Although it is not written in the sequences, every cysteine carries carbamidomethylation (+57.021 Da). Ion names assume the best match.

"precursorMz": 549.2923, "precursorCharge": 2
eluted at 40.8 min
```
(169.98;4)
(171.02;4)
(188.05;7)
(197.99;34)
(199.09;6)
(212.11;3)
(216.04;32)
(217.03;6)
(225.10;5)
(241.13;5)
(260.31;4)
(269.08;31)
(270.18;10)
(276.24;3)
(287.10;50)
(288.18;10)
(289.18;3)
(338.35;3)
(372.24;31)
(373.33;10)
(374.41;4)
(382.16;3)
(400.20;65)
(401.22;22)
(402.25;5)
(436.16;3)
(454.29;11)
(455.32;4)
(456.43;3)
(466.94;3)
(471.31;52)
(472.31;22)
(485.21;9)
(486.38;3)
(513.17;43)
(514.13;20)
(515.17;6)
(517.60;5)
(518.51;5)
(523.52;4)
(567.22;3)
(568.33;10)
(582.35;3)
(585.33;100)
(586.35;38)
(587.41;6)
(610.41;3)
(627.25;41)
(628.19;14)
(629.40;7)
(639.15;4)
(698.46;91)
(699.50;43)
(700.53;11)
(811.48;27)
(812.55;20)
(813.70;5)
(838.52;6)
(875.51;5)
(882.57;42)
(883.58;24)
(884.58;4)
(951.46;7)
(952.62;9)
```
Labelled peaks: 188.05 = a3, 197.99 = b3-H2O, 216.04 = b3, 269.08 = b4-H2O, 287.10 = b4, 382.16 = y3-H2O, 400.20 = y3, 401.22 = y3 M+1, 471.31 = b6, 472.31 = b6 M+1, 485.21 = y9++, 610.41 = y5-NH3, 627.25 = y5, 628.19 = y5 M+1, 698.46 = b8, 699.50 = b8 M+1, 811.48 = y7, 882.57 = y8, 883.58 = y8 M+1, 951.46 = y9-H2O, 952.62 = y9-NH3
Rank 1: AGSASPARPQR (0.99)
Mods: none
Molecular formula: C44H76N18O15
Error: -3.4 ppm
Bond coverage: 5 of 10
Measured neutral mass: 1096.570 Da
Order taken from the database: A1-G2, S5-P6, A7-R8, P9-R11

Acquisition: In terms of species, the sample is from Sus scrofa domesticus. Sample conditions: strain: Pietrain; material: ejaculated spermatozoa; health: mature fertile; fraction: gel band 19; extract: SDS extraction, SDS-PAGE in-gel tryptic digest. The peptides result from digestion with trypsin. Instrument = LTQ Orbitrap Velos; fragmentation = CID. Expect fragment mass errors of up to 0.5 m/z.